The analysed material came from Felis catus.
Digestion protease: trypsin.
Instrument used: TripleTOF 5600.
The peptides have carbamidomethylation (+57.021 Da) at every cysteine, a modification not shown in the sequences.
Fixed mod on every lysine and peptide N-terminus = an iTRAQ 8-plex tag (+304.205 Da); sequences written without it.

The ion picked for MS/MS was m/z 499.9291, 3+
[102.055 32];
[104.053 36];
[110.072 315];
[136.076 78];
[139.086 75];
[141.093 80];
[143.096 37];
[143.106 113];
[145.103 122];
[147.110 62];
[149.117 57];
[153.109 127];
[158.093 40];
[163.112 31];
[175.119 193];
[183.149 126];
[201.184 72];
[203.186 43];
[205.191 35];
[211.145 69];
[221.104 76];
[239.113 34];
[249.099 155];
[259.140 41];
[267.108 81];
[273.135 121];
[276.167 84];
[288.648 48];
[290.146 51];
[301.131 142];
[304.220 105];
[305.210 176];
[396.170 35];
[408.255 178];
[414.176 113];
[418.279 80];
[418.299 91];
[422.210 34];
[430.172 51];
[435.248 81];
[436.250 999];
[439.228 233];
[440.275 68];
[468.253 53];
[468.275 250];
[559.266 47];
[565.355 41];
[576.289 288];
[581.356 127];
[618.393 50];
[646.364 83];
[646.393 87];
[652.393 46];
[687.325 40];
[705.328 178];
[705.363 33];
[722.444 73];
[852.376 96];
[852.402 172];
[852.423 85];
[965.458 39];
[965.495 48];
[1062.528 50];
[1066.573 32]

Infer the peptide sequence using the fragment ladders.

The precursor at m/z 499.9291, charge 3+, has a neutral mass of 1496.765 Da.

y series | from C-terminus | start H2O + H+ (19.018):
y1 175.119: +156.101 = R
y2 276.167: +101.048 = T
y3 439.228: +163.061 = Y
y4 576.289: +137.061 = H
y5 705.328: +129.039 = E
y6 852.402: +147.074 = F
y7 965.495: +113.093 = L/I
y8 1062.528: +97.033 = P
Interval from the last y ion to the full peptide (MH+): 435.24 = M with the terminal +304.21

b series, N-terminal residue first, counted from a proton (1.007):
b1 436.250: +435.243 = M with the terminal +304.21
b3 646.393: +210.143 = possibly L/I + P

The matched sequence, MPLFEHYTR, has a theoretical mass of 1496.775 Da. The mass differences alone cannot distinguish L from I.

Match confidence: confident, 99%
Assignments: 102.055 imm E; 104.053 imm M; 110.072 imm H; 136.076 imm Y; 158.093 y1-NH3; 175.119 y1; 183.149 int PL-CO; 211.145 int PL; 239.113 int EH-CO; 249.099 int EH-H2O; 259.140 y2-NH3; 267.108 int EH; 273.135 int HY-CO; 276.167 y2; 288.648 y4^2; 301.131 int HY; 396.170 int FEH-H2O; 408.255 a1; 414.176 int FEH; 422.210 y3-NH3; 430.172 int EHY; 436.250 b1; 439.228 y3; 559.266 y4-NH3; 576.289 y4; 618.393 a3; 646.393 b3; 687.325 y5-H2O; 705.328 y5; 852.402 y6; 965.495 y7; 1062.528 y8